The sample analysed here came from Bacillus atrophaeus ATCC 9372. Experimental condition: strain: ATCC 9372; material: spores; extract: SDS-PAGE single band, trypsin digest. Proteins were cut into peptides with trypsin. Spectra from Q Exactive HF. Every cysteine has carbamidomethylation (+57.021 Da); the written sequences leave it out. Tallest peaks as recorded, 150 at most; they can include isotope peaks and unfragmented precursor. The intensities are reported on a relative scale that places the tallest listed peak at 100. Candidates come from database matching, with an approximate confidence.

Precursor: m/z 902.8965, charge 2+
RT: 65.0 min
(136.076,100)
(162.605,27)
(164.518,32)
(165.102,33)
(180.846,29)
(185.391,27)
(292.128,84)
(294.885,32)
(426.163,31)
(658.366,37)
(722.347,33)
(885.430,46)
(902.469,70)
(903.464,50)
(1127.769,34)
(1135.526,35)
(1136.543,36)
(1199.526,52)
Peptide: YQENAADQYGM[Oxidation]ELTR (0.90)
Mods: oxidation on M11
Calculated mass: 1803.7734 Da
Precursor error: +2.8 ppm
Explained intensity: 40%
Cleavages seen: 4 of 14
Protein match: Membrane metalloprotease (BATR1942_02755, A0ABM5LUM2)
Location: 355-369
Measured neutral mass: 1803.778 Da
Residues the ladder does not order: Y1-Q2, E3-A5, A6-Q8, G10-R15
Fragment annotation: Y immonium = 136.076 | b2 = 292.128 | y10 = 1199.526 | y7 = 885.430 | y6 = 722.347